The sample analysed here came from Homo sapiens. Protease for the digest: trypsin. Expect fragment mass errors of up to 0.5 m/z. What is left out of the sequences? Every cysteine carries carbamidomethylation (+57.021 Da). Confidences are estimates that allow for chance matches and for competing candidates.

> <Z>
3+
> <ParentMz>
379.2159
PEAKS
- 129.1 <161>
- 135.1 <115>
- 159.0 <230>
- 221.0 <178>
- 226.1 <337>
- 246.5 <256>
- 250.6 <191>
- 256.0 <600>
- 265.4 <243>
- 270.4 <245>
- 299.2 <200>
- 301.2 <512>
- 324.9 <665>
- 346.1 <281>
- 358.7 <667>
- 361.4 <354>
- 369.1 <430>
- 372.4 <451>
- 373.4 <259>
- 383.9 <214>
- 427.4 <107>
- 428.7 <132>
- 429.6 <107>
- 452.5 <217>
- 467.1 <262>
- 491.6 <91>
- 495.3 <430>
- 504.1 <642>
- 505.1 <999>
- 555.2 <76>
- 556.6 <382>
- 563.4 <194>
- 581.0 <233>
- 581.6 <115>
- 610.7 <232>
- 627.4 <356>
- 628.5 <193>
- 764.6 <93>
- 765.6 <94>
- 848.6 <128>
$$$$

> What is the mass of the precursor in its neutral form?
1134.626 Da, obtained as 3 × (m/z − 1.00728).

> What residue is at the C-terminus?
Lysine (K).

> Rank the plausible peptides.
RLSAQAHPAGK, very strong

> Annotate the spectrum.
270.4 (b2) | 372.4 (y4) | 467.1 (b9++) | 495.3 (b10++) | 556.6 (b5) | 563.4 (y6-NH3) | 627.4 (b6) | 628.5 (b6 isotope) | 764.6 (b7)

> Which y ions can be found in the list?
y4.

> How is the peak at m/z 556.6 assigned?
Peak m/z 556.6 -> b5: the first 5 residues (RLSAQ), charge 1+.